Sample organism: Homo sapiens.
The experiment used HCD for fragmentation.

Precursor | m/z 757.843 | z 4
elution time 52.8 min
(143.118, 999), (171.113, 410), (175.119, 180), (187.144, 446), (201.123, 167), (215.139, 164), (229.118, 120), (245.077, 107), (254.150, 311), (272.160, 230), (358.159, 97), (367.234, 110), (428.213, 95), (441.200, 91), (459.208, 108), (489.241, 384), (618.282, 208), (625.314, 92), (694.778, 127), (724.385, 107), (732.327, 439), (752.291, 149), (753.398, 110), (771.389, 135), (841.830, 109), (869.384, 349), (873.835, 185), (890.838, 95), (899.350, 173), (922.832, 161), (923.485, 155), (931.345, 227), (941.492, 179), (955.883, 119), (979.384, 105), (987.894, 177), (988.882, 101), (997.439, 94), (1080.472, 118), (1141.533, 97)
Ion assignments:
143.118: a2
187.144: int. TI-CO
732.327: y6
171.113: b2
489.241: y4
869.384: y7
254.150: b3-H2O
272.160: b3
931.345: y15 2+
618.282: y5
873.835: y14 2+
175.119: y1
941.492: b9
987.894: y16 2+
899.350: y15-CH4SO 2+
201.123: int. VT
215.139: int. TI
922.832: y15-NH3 2+
923.485: b9-H2O
752.291: y12 2+
694.778: y11 2+
229.118: int. DL
367.234: b4-H2O
841.830: y14-CH4SO 2+
459.208: int. TIED
724.385: b7-H2O
245.077: int. ED
979.384: y16-NH3 2+
358.159: int. IED
428.213: int. DLQA
997.439: y8
Peptide call: AVTIEDLQALLDNEDDEM(+15.99)QHNEGQER, confident, 99%
Mods: oxidation on M18; Molecular formula: C122H194N36O52S; Protein match: Carboxypeptidase A4 (CPA4, Q9UI42); Residues: 88-113; Organism: Homo sapiens; Precursor neutral mass: 3027.343 Da